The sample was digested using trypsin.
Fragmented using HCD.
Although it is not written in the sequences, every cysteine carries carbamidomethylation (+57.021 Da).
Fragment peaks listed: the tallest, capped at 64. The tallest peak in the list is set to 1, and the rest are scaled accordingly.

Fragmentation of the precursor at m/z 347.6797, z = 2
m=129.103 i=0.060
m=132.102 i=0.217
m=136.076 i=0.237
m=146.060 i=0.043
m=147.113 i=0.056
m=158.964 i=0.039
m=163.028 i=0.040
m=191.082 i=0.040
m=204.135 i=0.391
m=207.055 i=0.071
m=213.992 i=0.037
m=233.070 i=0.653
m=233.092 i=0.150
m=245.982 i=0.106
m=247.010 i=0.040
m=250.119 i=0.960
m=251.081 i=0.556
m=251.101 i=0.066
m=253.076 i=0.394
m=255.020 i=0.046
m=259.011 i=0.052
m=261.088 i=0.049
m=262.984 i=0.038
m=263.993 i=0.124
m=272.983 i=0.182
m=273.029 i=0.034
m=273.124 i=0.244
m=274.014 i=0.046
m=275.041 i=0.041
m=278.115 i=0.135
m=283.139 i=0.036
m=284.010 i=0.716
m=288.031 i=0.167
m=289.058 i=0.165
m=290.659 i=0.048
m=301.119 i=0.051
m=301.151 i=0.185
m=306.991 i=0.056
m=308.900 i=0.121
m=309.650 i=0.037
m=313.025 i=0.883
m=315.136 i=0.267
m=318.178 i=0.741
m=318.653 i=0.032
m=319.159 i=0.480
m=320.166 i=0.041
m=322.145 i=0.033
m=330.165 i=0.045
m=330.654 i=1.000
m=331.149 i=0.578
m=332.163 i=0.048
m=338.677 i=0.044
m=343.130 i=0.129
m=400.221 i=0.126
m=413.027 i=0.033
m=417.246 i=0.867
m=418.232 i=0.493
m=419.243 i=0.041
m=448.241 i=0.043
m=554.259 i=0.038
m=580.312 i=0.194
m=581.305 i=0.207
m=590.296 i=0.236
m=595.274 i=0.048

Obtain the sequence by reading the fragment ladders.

The precursor ion (m/z 347.6797, charge 2+) has a neutral mass of 693.345 Da.

The y-ion series, read from the C-terminus, with a start of 19.018 (water plus a proton):
y1 147.113: +128.095 = K
y2 204.135: +57.022 = G
y3 318.178: +114.043 = N
y4 417.246: +99.068 = V
y5 580.312: +163.066 = Y
Step from the last y ion to MH+: 114.04 = N

With a calculated mass of 693.345 Da, NYVNGK is the matched peptide.

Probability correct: 98%
Fragment annotation:
m/z 129.10: y1-H2O
m/z 136.08: imm. Y
m/z 147.11: y1
m/z 204.14: y2
m/z 250.12: a2
m/z 261.09: b2-NH3
m/z 278.12: b2
m/z 290.66: y5++
m/z 301.15: y3-NH3
m/z 318.18: y3
m/z 338.68: parent-H2O++
m/z 400.22: y4-NH3
m/z 417.25: y4
m/z 580.31: y5